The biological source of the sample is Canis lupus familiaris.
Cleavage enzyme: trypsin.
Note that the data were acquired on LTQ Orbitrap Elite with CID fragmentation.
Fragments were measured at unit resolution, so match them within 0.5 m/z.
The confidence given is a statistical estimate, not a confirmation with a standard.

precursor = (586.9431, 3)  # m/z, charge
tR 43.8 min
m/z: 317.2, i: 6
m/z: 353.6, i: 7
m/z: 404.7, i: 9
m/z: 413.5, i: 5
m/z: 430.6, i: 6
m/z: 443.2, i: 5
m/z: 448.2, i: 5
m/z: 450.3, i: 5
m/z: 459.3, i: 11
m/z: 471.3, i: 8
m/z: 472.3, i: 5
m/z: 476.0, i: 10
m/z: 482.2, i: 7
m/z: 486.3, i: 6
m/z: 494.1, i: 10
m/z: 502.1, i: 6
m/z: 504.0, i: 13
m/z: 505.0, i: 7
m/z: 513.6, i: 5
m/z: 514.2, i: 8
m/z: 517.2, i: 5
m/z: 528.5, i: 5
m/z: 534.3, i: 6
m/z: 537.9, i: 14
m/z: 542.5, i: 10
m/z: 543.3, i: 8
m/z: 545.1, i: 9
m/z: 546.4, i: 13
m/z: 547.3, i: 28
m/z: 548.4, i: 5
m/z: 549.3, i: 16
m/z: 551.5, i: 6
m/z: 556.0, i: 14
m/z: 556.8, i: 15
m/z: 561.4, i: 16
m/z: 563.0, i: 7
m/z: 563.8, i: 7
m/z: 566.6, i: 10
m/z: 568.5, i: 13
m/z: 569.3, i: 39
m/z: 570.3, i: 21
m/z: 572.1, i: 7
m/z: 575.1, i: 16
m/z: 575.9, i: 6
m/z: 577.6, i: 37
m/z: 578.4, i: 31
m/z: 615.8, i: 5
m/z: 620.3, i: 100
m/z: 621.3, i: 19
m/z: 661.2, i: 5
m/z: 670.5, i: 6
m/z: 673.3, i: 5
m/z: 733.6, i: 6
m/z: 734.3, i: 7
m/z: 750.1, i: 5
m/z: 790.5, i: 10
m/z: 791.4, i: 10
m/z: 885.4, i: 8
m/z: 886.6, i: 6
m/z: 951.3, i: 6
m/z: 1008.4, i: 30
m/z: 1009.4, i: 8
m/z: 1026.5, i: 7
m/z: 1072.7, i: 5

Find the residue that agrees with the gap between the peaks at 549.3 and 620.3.
The peaks are 71.0 apart, matching alanine (A) with residue mass 71.0.

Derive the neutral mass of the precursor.
Evaluating 3 × (m/z − 1.00728) gives 1757.807 Da.

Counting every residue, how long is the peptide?
Residues: 16.

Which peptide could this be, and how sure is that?
EGDVHTLGC[+57.0215]GIAEC[+57.0215]LK
Match probability: 99%

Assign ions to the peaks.
549.3: y4
620.3: y5 +A
733.6: y6 +I
790.5: y7 +G
476.0: y8^2 +C[+57.0215]
1026.5: b10
670.5: b13^2 +IAE
734.3: b7-18
791.4: b8-18
1008.4: b10-18
1009.4: b10-18 13C